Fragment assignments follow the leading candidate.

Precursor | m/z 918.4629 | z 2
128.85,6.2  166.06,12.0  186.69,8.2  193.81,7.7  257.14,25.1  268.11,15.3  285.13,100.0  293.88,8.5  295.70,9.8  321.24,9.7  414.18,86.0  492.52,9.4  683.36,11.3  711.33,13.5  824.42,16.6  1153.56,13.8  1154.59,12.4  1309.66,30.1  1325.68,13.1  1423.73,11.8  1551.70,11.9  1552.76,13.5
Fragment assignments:
mz,ion
711.33,y6
824.42,y7
1153.56,y10
1309.66,y12
285.13,b2
414.18,b3
683.36,b6
257.14,a2
First choice: FHELGVESILNSAYEK
Confidence in the match: 90%
Alternative assignments: none in contention
Modified residues: none | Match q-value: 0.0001 | Measured neutral mass: 1834.911 Da

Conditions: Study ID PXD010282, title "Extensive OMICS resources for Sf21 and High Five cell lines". The study covers Spodoptera frugiperda and Trichoplusia ni. Sample details: strain: High Five; material: cells; extract: tryptic peptides, high pH reversed-phase prefractionated; method: MaxQuant Andromeda peak list, HCD FTMS. Protease: trypsin. Note that fragments of known charge are reported as if singly charged.